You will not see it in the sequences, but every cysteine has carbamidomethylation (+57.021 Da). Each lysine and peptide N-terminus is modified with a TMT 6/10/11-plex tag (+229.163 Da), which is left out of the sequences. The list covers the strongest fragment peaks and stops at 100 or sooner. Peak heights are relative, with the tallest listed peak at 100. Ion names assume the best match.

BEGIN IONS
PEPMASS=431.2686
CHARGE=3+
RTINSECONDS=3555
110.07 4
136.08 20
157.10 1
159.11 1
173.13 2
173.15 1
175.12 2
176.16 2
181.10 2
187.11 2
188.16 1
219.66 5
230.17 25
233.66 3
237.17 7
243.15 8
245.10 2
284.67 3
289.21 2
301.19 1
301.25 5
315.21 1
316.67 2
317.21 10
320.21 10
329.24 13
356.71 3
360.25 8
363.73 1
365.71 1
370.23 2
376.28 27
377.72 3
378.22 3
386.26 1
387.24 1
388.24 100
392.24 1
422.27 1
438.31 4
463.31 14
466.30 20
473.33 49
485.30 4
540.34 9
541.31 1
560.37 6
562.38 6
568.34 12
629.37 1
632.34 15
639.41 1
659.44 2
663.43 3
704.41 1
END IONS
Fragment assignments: 376.28: y1+ | 463.31: y2+ | 562.38: y3+ | 663.43: y4+ | 329.24: b1+ | 466.30: b2+ | 233.66: b2++ | 629.37: b3+ | 365.71: b4++ | 356.71: b4-H2O++ | 301.25: a1+ | 438.31: a2+ | 110.07: immonium H | 136.08: immonium Y | 230.17: whole tag
Assignment: VHYTVSK
Probability: 99%
Molecular formula: C54[13C]8H100N12[15N]2O15; Theoretical neutral mass: 1290.7702 Da; Cleavages seen: 6 of 6; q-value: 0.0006; Protein match: aminodeoxychorismate synthase (Dhaf_4443, B8FVP6); Protein positions: 447-453; Organism: Desulfitobacterium hafniense; Precursor neutral mass: 1290.784 Da; Residues whose order the peaks leave open: none

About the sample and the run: Material from Desulfitobacterium hafniense DCB-2 was analysed. Conditions of this sample: strain: DCB-2; material: cells; extract: OFF-Gel peptide fraction; fraction: 12. Enzyme used for proteolysis: trypsin. Fragmentation by HCD; spectra measured on Orbitrap Fusion Lumos.